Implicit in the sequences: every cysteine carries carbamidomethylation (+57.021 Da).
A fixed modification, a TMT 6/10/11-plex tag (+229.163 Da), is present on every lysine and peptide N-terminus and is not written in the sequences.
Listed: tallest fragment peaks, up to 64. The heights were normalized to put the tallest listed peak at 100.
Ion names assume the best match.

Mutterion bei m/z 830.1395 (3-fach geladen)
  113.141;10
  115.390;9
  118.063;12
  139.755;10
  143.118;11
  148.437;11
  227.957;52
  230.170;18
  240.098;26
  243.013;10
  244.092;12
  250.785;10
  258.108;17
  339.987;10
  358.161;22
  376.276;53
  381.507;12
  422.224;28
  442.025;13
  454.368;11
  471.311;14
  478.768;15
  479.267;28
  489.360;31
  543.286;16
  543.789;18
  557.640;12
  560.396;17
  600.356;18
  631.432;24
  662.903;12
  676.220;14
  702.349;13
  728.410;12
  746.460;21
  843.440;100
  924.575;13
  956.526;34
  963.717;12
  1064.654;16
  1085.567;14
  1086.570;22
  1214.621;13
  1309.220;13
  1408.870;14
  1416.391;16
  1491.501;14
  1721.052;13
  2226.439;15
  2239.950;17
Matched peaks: {"376.276": "y(1)+ +K", "489.360": "y(2)+ +L", "560.396": "y(3)+ +A", "631.432": "y(4)+ +A", "746.460": "y(5)+ +D", "471.311": "b(3)+ +GLA", "600.356": "b(4)+ +E", "728.410": "b(5)+ +Q", "843.440": "b(6)+ +D", "956.526": "b(7)+ +I", "1085.567": "b(8)+ +E", "258.108": "int(DAA)", "358.161": "int(DIE)", "230.170": "tag ion"}
Candidate sequences: {"GLAEQDIEQVVAFIDAALK": "almost certain"}
Explained intensity: 42%; Cleavages seen: 11 of 18; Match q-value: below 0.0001; Residues the ladder does not order: G1-A3, Q9-I14

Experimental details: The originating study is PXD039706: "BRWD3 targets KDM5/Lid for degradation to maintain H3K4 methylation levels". Organism: Drosophila melanogaster. Conditions of this sample: material: embryos; time: 18-24 h after egg laying; extract: anti-HA immunoprecipitation; mixed conditions: BRWD3-HA IP and Oregon-R control IP, 3 replicates each. The protease here was trypsin. Run on Orbitrap Fusion, fragmented with HCD.